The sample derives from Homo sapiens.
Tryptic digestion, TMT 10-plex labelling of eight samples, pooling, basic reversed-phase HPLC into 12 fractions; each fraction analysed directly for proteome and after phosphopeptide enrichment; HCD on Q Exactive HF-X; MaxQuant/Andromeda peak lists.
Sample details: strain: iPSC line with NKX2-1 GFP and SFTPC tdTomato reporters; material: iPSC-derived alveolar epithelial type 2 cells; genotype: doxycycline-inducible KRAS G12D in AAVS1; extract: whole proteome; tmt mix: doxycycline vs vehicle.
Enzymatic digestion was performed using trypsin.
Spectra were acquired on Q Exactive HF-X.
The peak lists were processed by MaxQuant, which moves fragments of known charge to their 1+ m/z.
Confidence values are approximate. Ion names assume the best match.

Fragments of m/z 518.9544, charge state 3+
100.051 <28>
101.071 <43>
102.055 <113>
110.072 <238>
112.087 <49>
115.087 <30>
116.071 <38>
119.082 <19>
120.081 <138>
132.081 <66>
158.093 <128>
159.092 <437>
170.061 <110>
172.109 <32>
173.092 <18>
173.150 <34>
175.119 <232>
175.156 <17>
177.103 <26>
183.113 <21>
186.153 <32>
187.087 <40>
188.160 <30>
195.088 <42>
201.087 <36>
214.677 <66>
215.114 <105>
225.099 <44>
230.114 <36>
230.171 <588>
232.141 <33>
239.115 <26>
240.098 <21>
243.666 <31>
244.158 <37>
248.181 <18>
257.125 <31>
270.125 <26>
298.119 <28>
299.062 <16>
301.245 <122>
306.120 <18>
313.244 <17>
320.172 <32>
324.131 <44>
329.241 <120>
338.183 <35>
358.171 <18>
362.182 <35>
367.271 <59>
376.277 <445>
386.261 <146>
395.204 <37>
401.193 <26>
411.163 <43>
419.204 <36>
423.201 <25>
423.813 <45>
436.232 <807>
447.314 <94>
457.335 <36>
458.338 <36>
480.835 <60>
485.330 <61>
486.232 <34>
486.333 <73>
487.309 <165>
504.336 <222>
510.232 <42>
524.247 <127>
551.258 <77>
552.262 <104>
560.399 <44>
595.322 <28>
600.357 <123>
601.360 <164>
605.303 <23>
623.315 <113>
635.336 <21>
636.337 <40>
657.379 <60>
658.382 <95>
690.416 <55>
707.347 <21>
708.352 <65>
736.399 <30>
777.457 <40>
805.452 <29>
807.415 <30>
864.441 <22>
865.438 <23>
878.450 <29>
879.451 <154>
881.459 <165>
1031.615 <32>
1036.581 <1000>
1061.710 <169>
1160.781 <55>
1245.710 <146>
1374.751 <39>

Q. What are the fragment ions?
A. y1 (376.277), y2 (504.336), y3 (690.416), y6 (1031.615), b3 (338.183), b4 (395.204), b5 (524.247), b6 (623.315), b7 (736.399), b8 (865.438), y2-NH3 (487.309), y2-NH3 2+ (244.158), b2-H2O (183.113), b3-H2O (320.172), b6-H2O (605.303), a6 (595.322), internal HGE-H2O (306.120), internal HGE (324.131), internal SHGE (411.163), internal HGEV (423.201), imm Q (101.071), imm E (102.055), imm H (110.072), imm W (159.092), whole tag (230.171)

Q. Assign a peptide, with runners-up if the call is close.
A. ISHGEVLEWQK(+229.16) (prob. 0.99)

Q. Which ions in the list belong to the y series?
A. y1, y2, y3 and y6.

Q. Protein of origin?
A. Serrate RNA effector molecule homolog (SRRT, Q9BXP5), residues 654 to 664.

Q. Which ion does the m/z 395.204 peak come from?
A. The ion b4 gives the peak at m/z 395.204; it corresponds to the first 4 residues (ISHG), charge 1+.